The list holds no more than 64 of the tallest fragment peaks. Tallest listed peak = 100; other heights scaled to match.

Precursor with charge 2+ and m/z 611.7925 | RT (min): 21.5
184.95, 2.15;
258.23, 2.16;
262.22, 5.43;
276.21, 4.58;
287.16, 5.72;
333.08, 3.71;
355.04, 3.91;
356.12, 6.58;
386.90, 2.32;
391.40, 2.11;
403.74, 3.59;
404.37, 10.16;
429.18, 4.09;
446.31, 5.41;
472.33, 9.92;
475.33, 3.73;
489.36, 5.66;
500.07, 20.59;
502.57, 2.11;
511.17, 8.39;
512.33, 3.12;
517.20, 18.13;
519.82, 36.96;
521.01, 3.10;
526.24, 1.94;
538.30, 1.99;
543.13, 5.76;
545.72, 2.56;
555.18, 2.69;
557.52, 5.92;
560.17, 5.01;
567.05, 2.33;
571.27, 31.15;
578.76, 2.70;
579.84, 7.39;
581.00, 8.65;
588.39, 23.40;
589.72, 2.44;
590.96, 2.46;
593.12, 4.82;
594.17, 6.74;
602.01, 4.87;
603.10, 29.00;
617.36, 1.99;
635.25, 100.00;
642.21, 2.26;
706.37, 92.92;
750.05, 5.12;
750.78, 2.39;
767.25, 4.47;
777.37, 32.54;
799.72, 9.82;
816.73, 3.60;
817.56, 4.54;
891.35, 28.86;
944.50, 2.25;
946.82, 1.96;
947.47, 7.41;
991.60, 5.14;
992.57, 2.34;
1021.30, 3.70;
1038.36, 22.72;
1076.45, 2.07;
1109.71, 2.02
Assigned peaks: y2-H2O (258.23), y2 (276.21), b4-NH3 (429.18), b5 (517.20), y9^2+ (519.82), y4 (538.30), b6-NH3 (571.27), b6 (588.39), p-H2O^2+ (603.10), y5-H2O (617.36), y5 (635.25), y6 (706.37), y7 (777.37), y8 (891.35), b9 (947.47), y9 (1038.36), b10 (1076.45)
Potential peptides:
#1 IAFNAAPM(+15.99)DEK [almost certain, 99%]
Modified residues: oxidation on M8
Chemical formula: C53H83N13O18S
Calculated monoisotopic mass: 1221.5700 Da
Error: +0.4 ppm
Backbone bonds with an ion: 8 of 10
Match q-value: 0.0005
Measured neutral mass: 1221.570 Da
Residues whose order the peaks leave open: I1-A2, M8-D9

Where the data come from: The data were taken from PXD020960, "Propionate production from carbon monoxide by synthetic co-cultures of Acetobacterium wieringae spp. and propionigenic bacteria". Organisms in this study: Acetobacterium wieringae and Anaerotignum neopropionicum DSM 3847. Sample conditions: strain: Acetobacterium wieringae strain JM + Anaerotignum neopropionicum DSM 3847; material: cell pellet; treatment: carbon monoxide with 20 mM acetate; medium: basal medium with 1 mM formate, 0.1 g/L yeast extract, 20 mM acetate, CO/N2/CO2 (50:30:20) headspace; time: day 15; extract: SDS lysate, in-gel trypsin digest; fraction: gel slice 3. The proteins were cleaved with trypsin. Setup: LTQ Orbitrap, CID. Fragment masses are of low resolution, good to about 0.5 m/z.